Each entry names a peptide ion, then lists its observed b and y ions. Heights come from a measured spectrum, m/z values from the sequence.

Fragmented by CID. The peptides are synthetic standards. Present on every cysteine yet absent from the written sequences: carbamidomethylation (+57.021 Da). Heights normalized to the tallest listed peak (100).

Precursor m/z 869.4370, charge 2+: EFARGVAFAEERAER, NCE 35
277.118 1 b2
304.162 1 y2
348.155 1 b3
366.195 1 b7^2
375.199 4 y3
430.715 1 y7^2
439.730 1 b8^2
475.248 1 b9^2
504.249 8 y8^2
504.257 8 b4
531.300 5 y4
539.767 1 y9^2
539.769 1 b10^2
561.278 1 b5
589.302 1 y10^2
604.291 1 b11^2
617.812 2 y11^2
660.342 13 y5
660.346 13 b6
682.341 6 b12^2
695.863 1 y12^2
717.860 8 b13^2
731.381 3 y13^2
731.383 3 b7
782.381 100 b14^2
789.385 1 y6
804.916 24 y14^2
878.452 2 b8
949.489 4 b9
1007.490 1 y8
1078.528 29 y9
1078.532 29 b10
1177.596 1 y10
1207.574 13 b11
1234.617 6 y11
1363.675 2 b12
1390.719 1 y12
1434.712 7 b13
1461.756 1 y13
1563.755 21 b14

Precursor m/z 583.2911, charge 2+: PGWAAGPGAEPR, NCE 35
175.119 2 y1
272.172 46 y2
341.161 23 b3
342.177 4 y7^2
377.696 1 y8^2
401.214 7 y3
412.198 37 b4
413.214 6 y9^2
472.251 3 y4
483.235 45 b5
506.254 13 y10^2
529.273 2 y5
534.765 1 y11^2
540.257 26 b6
626.326 58 y6
637.309 1 b7
683.347 100 y7
694.331 1 b8
754.384 73 y8
765.368 6 b9
825.421 37 y9
894.410 41 b10
991.463 1 b11
1011.501 7 y10
1068.522 6 y11

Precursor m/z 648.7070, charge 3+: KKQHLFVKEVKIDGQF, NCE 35
257.197 3 b2
294.145 2 y2
318.203 4 b5^2
351.166 3 y3
354.190 1 y6^2
385.256 3 b3
391.737 8 b6^2
441.271 15 b7^2
466.193 2 y4
468.245 1 y8^2
505.319 22 b8^2
522.315 8 b4
532.293 12 y9^2
569.840 10 b9^2
579.277 6 y5
619.374 30 b10^2
635.399 10 b5
655.361 3 y11^2
683.422 12 b11^2
707.372 12 y6
711.903 4 y12^2
739.964 23 b12^2
780.433 15 y13^2
782.467 11 b6
797.477 53 b13^2
806.441 17 y7
825.988 32 b14^2
844.462 27 y14^2
881.536 51 b7
890.017 100 b15^2
908.509 80 y15^2
935.483 30 y8
1009.631 2 b8
1063.578 11 y9
1138.673 1 b9
1162.647 4 y10
1237.742 2 b10
1309.715 2 y11
1365.837 1 b11
1422.799 1 y12
1559.858 1 y13
1687.917 1 y14

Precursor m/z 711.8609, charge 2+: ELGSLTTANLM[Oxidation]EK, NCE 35
243.134 2 b2
276.155 3 y2
300.155 1 b3
361.181 1 y6^2
387.187 4 b4
423.191 15 y3
462.229 1 y8^2
500.271 8 b5
518.771 2 y9^2
536.275 12 y4
562.287 1 y10^2
590.798 10 y11^2
601.319 5 b6
647.340 2 y12^2
650.318 41 y5
721.355 30 y6
773.404 4 b8
822.403 65 y7
887.447 6 b9
923.450 100 y8
1000.531 4 b10
1036.534 22 y9
1123.566 4 y10
1147.566 2 b11
1180.588 15 y11
1276.609 3 b12
1293.672 3 y12

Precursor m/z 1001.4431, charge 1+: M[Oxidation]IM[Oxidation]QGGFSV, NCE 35
352.187 1 y3
408.162 7 b3
409.208 1 y4
466.230 1 y5
536.221 16 b4
593.242 12 b5
594.288 22 y6
650.264 17 b6
741.324 45 y7
797.332 100 b7
854.408 1 y8
884.364 75 b8

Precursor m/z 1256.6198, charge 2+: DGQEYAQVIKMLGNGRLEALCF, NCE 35
430.157 1 b4
439.201 1 y3
510.238 1 y4
593.220 3 b5
625.322 1 y11^2
632.306 1 b11^2
639.281 1 y5
664.257 4 b6
717.358 1 b13^2
752.365 1 y6
774.380 2 b14^2
792.316 5 b7
811.431 2 y14^2
880.941 2 b16^2
891.384 15 b8
908.466 3 y7
924.995 3 y16^2
937.483 2 b17^2
960.513 5 y17^2
965.487 13 y8
1002.004 13 b18^2
1004.468 11 b9
1037.523 5 b19^2
1042.045 11 y18^2
1079.530 11 y9
1094.065 9 b20^2
1106.566 4 y19^2
1132.563 1 b10
1136.552 45 y10
1170.596 3 y20^2
1174.080 6 b21^2
1199.106 100 y21^2
1249.636 10 y11
1263.604 5 b11
1376.688 10 b12
1380.676 44 y12
1433.709 2 b13
1508.771 43 y13
1547.752 3 b14
1604.774 3 b15
1621.855 33 y14
1720.924 13 y15
1760.875 3 b16
1848.982 6 y16
1873.959 2 b17
1920.019 5 y17

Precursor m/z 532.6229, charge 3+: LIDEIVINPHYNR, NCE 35
175.119 1 y1
227.175 6 b2
289.162 1 y2
295.146 1 y4^2
342.202 2 b3
343.672 2 y5^2
400.694 3 y6^2
452.225 1 y3
457.236 7 y7^2
471.245 4 b4
506.770 14 y8^2
563.312 11 y9^2
572.822 1 b10^2
584.329 3 b5
589.284 1 y4
627.833 7 y10^2
683.397 2 b6
685.347 100 y11^2
686.337 7 y5
711.375 1 b12^2
741.889 4 y12^2
796.482 1 b7
800.380 2 y6
910.524 1 b8
913.464 1 y7
1012.532 1 y8
1125.616 1 y9

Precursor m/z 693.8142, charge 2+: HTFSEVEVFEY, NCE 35
239.114 1 b2
301.632 1 b5^2
311.124 12 y2
386.182 1 b3
415.688 1 b7^2
458.192 38 y3
465.222 16 b8^2
473.214 1 b4
538.756 41 b9^2
557.261 12 y4
602.257 6 b5
603.277 80 b10^2
686.303 3 y5
701.325 7 b6
785.372 4 y6
830.368 25 b7
914.414 1 y7
929.436 100 b8
1001.446 1 y8
1076.505 36 b9
1148.515 1 y9
1205.547 17 b10

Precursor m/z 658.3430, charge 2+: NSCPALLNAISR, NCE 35
202.082 1 b2
262.151 5 y2
362.113 26 b3
375.235 3 y3
429.264 1 y8^2
446.272 4 y4
459.166 1 b4
477.790 7 y9^2
530.203 3 b5
557.805 40 y10^2
560.315 17 y5
601.322 4 y11^2
643.287 10 b6
673.399 22 y6
756.371 8 b7
786.483 7 y7
857.520 3 y8
870.414 2 b8
941.451 2 b9
954.573 100 y9
1054.535 4 b10
1114.604 5 y10
1141.567 2 b11

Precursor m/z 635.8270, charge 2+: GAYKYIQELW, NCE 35
205.097 22 y1
292.129 2 b3
292.147 2 b5^2
318.181 6 y2
412.719 1 b7^2
420.224 4 b4
447.224 5 y3
477.240 23 b8^2
533.782 28 b9^2
571.798 3 y8^2
575.282 12 y4
583.287 2 b5
607.316 3 y9^2
688.366 2 y5
696.372 18 b6
824.430 14 b7
851.430 4 y6
953.473 37 b8
979.525 1 y7
1066.557 100 b9
1142.588 1 y8
1213.625 1 y9